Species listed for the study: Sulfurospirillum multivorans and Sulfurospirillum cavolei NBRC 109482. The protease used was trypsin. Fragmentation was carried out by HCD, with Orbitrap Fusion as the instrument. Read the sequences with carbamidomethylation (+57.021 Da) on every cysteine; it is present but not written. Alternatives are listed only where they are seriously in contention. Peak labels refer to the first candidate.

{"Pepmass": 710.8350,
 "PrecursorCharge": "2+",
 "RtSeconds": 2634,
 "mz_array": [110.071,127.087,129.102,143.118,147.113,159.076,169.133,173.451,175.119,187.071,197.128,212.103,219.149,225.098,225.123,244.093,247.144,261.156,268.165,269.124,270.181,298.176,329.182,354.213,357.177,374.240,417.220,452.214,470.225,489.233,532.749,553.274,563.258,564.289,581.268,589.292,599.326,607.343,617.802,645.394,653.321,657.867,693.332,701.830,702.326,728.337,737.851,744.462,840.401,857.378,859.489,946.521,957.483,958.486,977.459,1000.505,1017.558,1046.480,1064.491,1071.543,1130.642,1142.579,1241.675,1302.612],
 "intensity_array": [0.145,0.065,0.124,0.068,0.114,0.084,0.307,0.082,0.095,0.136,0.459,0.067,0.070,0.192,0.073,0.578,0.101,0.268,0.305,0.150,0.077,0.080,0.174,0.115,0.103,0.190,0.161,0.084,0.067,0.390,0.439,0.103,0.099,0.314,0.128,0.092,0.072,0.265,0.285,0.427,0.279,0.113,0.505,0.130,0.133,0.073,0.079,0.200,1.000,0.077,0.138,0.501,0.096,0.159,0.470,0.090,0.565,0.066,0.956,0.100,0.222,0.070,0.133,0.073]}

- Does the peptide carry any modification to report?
  Nope.

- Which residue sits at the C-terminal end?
  Arginine [R].

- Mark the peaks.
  [(110.071, "imm(H)"), (159.076, "a2+"), (175.119, "y1+"), (187.071, "b2+"), (225.098, "internal SH"), (244.093, "b3+"), (329.182, "a4+"), (357.177, "b4+"), (417.220, "y5+"), (489.233, "y9++"), (532.749, "y10++"), (553.274, "a6+"), (563.258, "b6-H2O+"), (564.289, "y6+"), (581.268, "b6+"), (589.292, "y11++"), (617.802, "y12++"), (653.321, "y13++"), (693.332, "y7+"), (701.830, "p-H2O++"), (702.326, "p-NH3++"), (728.337, "b7+"), (840.401, "y8+"), (857.378, "b8+"), (977.459, "y9+"), (1046.480, "y10-H2O+"), (1064.491, "y10+")]

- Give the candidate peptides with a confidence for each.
  DAGISHFEFGGGAR (prob. 99%)

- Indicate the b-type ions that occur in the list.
  b2, b3, b4, b6, b7 and b8.